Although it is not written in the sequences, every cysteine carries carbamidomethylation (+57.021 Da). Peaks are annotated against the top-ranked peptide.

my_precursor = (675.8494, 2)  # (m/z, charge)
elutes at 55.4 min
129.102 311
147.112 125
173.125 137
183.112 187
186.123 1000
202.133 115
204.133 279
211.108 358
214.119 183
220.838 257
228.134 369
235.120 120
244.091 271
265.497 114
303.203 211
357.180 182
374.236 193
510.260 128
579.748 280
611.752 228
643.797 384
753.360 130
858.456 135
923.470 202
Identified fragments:
147.112: y1+
204.133: y2+
303.203: y3+
374.236: y4+
923.470: y9+
228.134: b2+
357.180: b3+
129.102: y1-H2O+
186.123: y2-H2O+
211.108: b2-NH3+
Best candidate: LNEAGIDTYAVGK
Confidence: high
Could also be: none found
PTMs: none; Monoisotopic mass: 1349.6827 Da; Precursor error: +1.1 ppm; Intensity explained: 55%; Cleavages seen: 7 of 12; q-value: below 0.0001; Protein match: Phosphopentomutase (deoB, Q04L81); Observed mass: 1349.684 Da; Order not shown by the fragments: L1-N2, G5-Y9

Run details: Species listed for the study: Streptococcus pneumoniae TIGR4 and Streptococcus pneumoniae D39. Protease for the digest: trypsin. Instrument = Q Exactive HF.